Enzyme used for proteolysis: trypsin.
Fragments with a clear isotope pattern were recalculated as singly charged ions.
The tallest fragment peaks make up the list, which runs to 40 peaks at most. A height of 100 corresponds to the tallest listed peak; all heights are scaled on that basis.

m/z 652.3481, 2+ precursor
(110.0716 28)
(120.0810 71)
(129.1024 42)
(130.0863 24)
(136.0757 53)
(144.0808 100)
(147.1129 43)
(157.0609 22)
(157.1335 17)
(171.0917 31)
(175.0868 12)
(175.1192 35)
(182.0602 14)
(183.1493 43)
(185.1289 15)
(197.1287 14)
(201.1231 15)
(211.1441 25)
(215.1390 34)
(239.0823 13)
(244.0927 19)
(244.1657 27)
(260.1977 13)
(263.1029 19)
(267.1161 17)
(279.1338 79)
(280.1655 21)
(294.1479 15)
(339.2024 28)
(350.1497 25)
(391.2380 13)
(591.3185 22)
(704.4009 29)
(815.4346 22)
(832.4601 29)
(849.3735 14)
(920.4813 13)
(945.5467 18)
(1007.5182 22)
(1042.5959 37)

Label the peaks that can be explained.
y1 +K (147.1129); y2 +L (260.1977); y3 +M (391.2380); y5 +AE (591.3185); y6 +L (704.4009); y7 +Q (832.4601); y8 +L (945.5467); y9 +P (1042.5959); y1-H2O (129.1024); y1-NH3 (130.0863); y7-NH3 (815.4346); b2-H2O (157.0609); b3-H2O (244.0927); int. PLQ (339.2024)

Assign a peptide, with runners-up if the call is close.
SSSPLQLAEMLK
ID confidence: very high, 99%

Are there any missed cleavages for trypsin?
Zero.

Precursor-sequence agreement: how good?
The calculated m/z comes out at 652.3499, for an error of -2.8 ppm.

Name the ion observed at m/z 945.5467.
Ion: y8. m/z: 945.5467. Corresponds to the last 8 residues (LQLAEMLK), charge 1+.

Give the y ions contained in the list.
y1, y2, y3, y5, y6, y7, y8 and y9.